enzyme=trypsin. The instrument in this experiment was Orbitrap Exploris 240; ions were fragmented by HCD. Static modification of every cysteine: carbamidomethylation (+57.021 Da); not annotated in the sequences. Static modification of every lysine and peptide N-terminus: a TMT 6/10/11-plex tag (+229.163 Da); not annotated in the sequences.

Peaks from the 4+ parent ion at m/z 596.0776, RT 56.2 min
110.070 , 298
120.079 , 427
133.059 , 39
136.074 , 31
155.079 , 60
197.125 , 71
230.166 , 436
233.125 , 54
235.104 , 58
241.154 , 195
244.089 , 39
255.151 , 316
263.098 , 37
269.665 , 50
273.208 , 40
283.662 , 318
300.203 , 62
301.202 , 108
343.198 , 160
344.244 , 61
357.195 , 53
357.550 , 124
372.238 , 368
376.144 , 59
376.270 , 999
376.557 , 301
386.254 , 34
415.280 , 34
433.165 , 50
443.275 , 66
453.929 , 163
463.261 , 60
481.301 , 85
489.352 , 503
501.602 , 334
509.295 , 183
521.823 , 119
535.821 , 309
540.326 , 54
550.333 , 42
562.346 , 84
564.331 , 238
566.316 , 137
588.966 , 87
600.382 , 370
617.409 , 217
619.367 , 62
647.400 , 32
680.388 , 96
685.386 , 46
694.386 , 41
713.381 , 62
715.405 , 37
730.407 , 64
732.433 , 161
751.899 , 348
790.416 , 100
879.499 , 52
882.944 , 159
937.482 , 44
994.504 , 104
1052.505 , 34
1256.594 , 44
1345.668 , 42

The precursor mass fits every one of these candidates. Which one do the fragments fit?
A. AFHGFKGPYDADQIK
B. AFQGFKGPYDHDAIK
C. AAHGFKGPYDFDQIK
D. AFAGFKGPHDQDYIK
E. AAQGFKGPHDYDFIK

C
b and y ions matched to peaks: 8 for A, 4 for B, 23 for C, 4 for D and 5 for E.

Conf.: firm, 99%
Peak labels:
376.270	y1
489.352	y2
617.409	y3
732.433	y4
879.499	y5
301.202	b1
372.238	b2
509.295	b3
255.151	b3++
566.316	b4
283.662	b4++
713.381	b5
357.195	b5++
535.821	b6++
357.550	b6+++
564.331	b7++
376.557	b7+++
694.386	b9++
463.261	b9+++
751.899	b10++
501.602	b10+++
882.944	b12++
588.966	b12+++
600.382	y3-NH3
715.405	y4-NH3
685.386	b9-H2O++
994.504	b14-H2O++
273.208	a1
344.244	a2
481.301	a3
155.079	GP internal
235.104	DF-CO internal
244.089	DQ internal
263.098	DF internal
376.144	PYD internal
415.280	KG internal
433.165	GPYD internal
562.346	GFK internal
619.367	GFKG internal
110.070	Imm-H
120.079	Imm-F
136.074	Imm-Y
230.166	cleaved tag